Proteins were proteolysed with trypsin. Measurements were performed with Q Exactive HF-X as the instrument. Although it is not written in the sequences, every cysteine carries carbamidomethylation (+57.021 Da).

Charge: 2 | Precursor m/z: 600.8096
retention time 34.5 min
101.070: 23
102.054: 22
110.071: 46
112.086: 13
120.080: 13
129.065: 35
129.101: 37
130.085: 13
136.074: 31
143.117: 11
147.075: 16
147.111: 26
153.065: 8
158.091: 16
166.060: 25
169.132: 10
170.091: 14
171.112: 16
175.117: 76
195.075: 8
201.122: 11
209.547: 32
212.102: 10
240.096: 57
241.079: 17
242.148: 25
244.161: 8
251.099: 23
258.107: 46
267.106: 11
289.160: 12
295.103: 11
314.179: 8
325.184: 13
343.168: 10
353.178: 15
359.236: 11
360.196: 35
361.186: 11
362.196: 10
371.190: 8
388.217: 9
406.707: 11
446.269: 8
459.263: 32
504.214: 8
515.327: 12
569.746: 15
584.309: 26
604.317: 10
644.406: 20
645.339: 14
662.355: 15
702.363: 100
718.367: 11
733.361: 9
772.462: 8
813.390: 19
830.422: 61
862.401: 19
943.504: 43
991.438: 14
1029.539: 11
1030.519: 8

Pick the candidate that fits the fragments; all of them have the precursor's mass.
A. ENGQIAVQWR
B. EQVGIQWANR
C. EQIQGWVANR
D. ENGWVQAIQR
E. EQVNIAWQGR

Answer: C
b and y ion matches: 2 for A, 5 for B, 10 for C, 1 for D and 5 for E.

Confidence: 99%
Assignments:
| m/z | ion |
|---|---|
| 101.070 | imm Q |
| 102.054 | a_1 |
| 112.086 | imm R-NH3 |
| 143.117 | internal-VA-CO |
| 158.091 | y_1-NH3 |
| 171.112 | internal-VA |
| 175.117 | y_1 |
| 240.096 | b_2-H2O |
| 241.079 | b_2-NH3 |
| 242.148 | internal-QI |
| 258.107 | b_2 |
| 289.160 | y_2 |
| 343.168 | y_3-NH3 |
| 353.178 | b_3-H2O |
| 360.196 | y_3 |
| 371.190 | b_3 |
| 459.263 | y_4 |
| 645.339 | y_5 |
| 702.363 | y_6 |
| 813.390 | y_7-NH3 |
| 830.422 | y_7 |
| 943.504 | y_8 |